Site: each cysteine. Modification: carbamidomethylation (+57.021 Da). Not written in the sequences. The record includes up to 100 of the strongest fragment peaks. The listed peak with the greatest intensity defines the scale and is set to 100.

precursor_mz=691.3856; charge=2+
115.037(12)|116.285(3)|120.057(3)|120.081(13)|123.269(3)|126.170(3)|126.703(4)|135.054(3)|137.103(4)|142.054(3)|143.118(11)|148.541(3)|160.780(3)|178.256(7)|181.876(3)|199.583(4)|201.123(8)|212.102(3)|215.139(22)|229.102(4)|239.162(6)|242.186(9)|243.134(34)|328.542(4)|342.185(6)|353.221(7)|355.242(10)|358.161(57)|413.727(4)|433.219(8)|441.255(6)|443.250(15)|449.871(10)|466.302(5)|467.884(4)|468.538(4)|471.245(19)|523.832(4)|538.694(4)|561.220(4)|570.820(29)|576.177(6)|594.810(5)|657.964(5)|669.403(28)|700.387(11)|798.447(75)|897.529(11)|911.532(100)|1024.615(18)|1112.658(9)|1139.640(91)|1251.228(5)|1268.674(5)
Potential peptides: {"LEDILESINSIK(+8)": 0.99}
Modifications: a heavy SILAC label on K12
Calculated mass: 1380.7592 Da
Bond coverage: 7 of 11
Protein match: Transmembrane emp24 domain-containing protein 5 (TMED5, Q9Y3A6)
Residues: 153-164
Species: Homo sapiens
Neutral mass: 1380.757 Da
Order not shown by the fragments: S7-N9, S10-K12
Fragment matches: 355.242 [y3 +SIK(+8)] | 669.403 [y6 +SIN] | 798.447 [y7 +E] | 911.532 [y8 +L] | 1024.615 [y9 +I] | 1139.640 [y10 +D] | 1268.674 [y11 +E] | 243.134 [b2 +LE] | 358.161 [b3 +D] | 471.245 [b4 +I] | 215.139 [a2] | 443.250 [a4] | 201.123 [internal-SI]

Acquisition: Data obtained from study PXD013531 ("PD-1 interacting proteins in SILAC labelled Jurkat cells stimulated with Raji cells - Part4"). Taxon: Homo sapiens. Sample conditions: strain: Jurkat T cells with heavy-labelled Raji B cells; material: PD-1-OST affinity-purified complexes from cell lysate; extract: Strep-Tactin affinity purification. Enzyme: trypsin. MS instrument: Orbitrap Fusion Lumos. Charge deconvolution was applied to those fragments whose charge was readable.